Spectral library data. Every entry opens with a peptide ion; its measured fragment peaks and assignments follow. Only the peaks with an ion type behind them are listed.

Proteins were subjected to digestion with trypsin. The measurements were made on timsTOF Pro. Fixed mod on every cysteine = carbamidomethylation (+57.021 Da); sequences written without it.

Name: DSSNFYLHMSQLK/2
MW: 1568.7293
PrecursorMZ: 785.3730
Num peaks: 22
272.087 5 b3-H2O
386.127 3 b4-H2O
404.138 5 b4
475.288 13 y4
523.212 9 a5
551.204 17 b5
606.325 29 y5
714.268 4 b6
725.368 4 y6-H2O
727.847 8 y12^2+
743.383 40 y6
827.352 8 b7
856.468 26 y7
964.406 4 b8
1019.535 35 y8
1095.453 3 b9
1164.484 7 b10-H2O
1166.610 6 y9
1280.648 18 y10
1367.675 12 y11
1454.697 14 y12
1569.736 100 p
Match probability: 99%

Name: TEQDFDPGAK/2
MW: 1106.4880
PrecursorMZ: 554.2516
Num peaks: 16
203.099 3 a2
244.092 4 internal-QD
244.128 4 y5^2+
263.103 5 internal-DF
270.110 3 internal-DPG
275.169 18 y3
354.211 5 y4-H2O
372.223 100 y4
430.204 3 y8-H2O^2+
487.252 8 y5
506.184 3 internal-QDFD
634.318 25 y6
749.344 50 y7
859.395 4 y8-H2O
860.376 20 y8-NH3
877.402 8 y8
Match probability: 99%

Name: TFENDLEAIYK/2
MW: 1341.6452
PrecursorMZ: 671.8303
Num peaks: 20
221.126 19 a2
243.133 5 internal-LE
310.173 11 y2
341.108 6 internal-END-H2O
359.119 7 internal-END
360.205 4 y6-NH3^2+
378.163 15 b3
391.157 4 internal-FEN
423.258 9 y3
472.202 8 internal-ENDL
494.294 30 y4
605.323 6 y5-H2O
607.240 11 b5
623.337 30 y5
662.817 4 p-H2O^2+
736.421 41 y6
851.447 33 y7
965.491 54 y8
1076.513 23 y9-H2O
1094.535 100 y9
Match probability: 99%